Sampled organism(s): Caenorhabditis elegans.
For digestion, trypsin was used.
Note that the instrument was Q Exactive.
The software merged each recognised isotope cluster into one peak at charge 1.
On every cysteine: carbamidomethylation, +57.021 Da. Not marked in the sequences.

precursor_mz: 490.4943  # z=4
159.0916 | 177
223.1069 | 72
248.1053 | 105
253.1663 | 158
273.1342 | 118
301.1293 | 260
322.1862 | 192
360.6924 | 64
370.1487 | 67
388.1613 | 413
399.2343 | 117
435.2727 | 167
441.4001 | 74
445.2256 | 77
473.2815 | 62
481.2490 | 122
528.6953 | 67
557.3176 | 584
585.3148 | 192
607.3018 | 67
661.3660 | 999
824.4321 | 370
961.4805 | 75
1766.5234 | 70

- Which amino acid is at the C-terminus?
  R = arginine.

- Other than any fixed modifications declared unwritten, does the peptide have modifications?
  No reportable modification.

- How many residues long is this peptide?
  Peptide length = 14 residues.

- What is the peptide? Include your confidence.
  IREWYSYHYPELFR (confidence 99%)

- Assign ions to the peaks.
  159.0916 immonium W, 253.1663 b2-NH3, 273.1342 internal YH-CO, 301.1293 internal YH, 322.1862 y2, 370.1487 internal SYH-H2O, 388.1613 internal SYH, 399.2343 b3, 435.2727 y3, 481.2490 y7^2, 557.3176 a4, 585.3148 b4, 661.3660 y5, 824.4321 y6, 961.4805 y7

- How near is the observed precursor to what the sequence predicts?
  The calculated m/z is 490.4942, so the error is +0.3 ppm.

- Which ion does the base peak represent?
  The signal at m/z 661.3660 corresponds to y5, namely the last 5 residues (PELFR), charge 1+.

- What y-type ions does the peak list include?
  y2, y3, y5, y6 and y7.

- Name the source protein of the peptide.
  Nucleolar protein 56 (nol-56, Q21276), residues 192 to 205.